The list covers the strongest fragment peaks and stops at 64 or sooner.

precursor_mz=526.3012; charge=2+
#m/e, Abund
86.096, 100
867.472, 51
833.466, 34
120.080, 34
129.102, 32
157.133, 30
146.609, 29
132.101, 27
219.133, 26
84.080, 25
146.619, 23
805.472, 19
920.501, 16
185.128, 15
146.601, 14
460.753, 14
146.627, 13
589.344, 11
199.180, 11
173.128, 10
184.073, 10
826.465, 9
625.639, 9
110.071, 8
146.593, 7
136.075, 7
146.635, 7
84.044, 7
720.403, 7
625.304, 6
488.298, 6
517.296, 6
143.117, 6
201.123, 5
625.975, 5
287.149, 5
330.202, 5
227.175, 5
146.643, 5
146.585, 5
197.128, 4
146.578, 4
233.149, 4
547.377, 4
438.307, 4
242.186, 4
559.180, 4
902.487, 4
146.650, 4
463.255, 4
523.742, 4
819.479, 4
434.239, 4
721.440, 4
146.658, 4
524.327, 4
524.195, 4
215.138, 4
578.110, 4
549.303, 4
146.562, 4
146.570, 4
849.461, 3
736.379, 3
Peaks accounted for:
132.101: y1
219.133: y2
463.255: y4
720.403: y6
867.472: y7
434.239: y7²⁺
185.128: b2
488.298: b4
589.344: b5
833.466: b7
920.501: b8
460.753: b8²⁺
201.123: y2-H2O
849.461: y7-H2O
902.487: b8-H2O
157.133: a2
805.472: a7
517.296: p-H2O²⁺
86.096: Imm-L/I
120.080: Imm-F
Assignment: ALFRTPFSL (prob. 99%)
Calculated mass: 1050.5862 Da
Bonds covered: 6 of 8
Source protein: PR domain zinc finger protein 5 (PRDM5, Q9NQX1)
Protein positions: 411-419
Measured neutral mass: 1050.588 Da

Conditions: Biological source: Homo sapiens. The sample: run type: fraction series; strain: SK-N-MC expressing HLA-A*02:01; material: cells; health: Ewing sarcoma; treatment: interferon gamma; dose: 100 IU/mL; time: 24 h; extract: HLA class I peptides (bb7.2 immunoprecipitation); fraction: 7. The peptides were analyzed without enzymatic digestion. Fragmentation: HCD; instrument: Orbitrap Fusion.